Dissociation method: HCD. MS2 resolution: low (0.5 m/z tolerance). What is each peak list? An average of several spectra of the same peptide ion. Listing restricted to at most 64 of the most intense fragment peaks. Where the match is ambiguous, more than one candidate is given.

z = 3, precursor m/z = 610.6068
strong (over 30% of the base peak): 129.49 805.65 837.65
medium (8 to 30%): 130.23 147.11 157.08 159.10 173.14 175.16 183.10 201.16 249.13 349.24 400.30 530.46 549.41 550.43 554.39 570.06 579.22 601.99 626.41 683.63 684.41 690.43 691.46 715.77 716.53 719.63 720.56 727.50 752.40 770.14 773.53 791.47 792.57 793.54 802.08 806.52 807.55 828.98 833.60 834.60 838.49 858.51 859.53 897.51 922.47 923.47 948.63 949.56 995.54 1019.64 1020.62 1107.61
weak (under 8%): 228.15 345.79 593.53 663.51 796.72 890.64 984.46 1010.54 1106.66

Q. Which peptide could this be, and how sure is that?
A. GVAGDWANHMTPEM(ox)AAR
Certainty: very high, 99%

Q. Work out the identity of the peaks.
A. 175.16 [y1 +R] | 593.53 [y5] | 690.43 [y6 +P] | 345.79 [y6++] | 791.47 [y7 +T] | 922.47 [y8 +M] | 530.46 [y9++ +H] | 715.77 [y12++ +WAN] | 773.53 [y13++ +D] | 802.08 [y14++ +G] | 837.65 [y15++ +A] | 157.08 [b2 +GV] | 228.15 [b3 +A] | 400.30 [b5 +GD] | 890.64 [b9-H2O] | 159.10 [immonium W] | 691.46 [y6 M+1] | 792.57 [y7 M+1] | 923.47 [y8 M+1]